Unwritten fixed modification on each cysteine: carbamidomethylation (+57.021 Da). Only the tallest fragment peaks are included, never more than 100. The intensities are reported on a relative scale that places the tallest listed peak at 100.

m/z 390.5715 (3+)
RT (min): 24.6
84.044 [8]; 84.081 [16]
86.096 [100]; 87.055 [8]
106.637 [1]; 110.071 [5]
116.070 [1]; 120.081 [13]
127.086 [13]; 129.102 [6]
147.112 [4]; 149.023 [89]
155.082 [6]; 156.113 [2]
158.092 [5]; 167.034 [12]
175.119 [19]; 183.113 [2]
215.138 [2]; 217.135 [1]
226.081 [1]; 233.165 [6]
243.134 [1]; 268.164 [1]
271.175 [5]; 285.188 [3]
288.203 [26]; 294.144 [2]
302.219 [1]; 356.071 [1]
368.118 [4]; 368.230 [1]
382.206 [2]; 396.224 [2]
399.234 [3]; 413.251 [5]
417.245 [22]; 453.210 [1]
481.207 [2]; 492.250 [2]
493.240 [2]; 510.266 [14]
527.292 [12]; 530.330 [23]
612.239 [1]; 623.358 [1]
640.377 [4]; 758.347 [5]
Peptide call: KGVQNILELR [70%]; or KGVQNLLELR [25%]
Mass alone cannot separate the I and L versions.
Measured neutral mass: 1168.693 Da
Peak assignments (first sequence): 84.04 [E-H2O immonium] | 84.08 [K-NH3 immonium] | 86.10 [L/I immonium] | 87.06 [N immonium] | 158.09 [y1-NH3] | 175.12 [y1] | 215.14 [internal LE-CO] | 243.13 [internal LE] | 268.16 [b3-NH3] | 271.18 [y2-NH3] | 285.19 [b3] | 288.20 [y2] | 368.23 [b7-H2O++] | 396.22 [b4-NH3] | 399.23 [y3-H2O] | 413.25 [b4] | 417.25 [y3] | 510.27 [b5-NH3] | 527.29 [b5] | 530.33 [y4] | 640.38 [b6]

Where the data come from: The sample: organism: Helicobacter pylori. Digested with trypsin.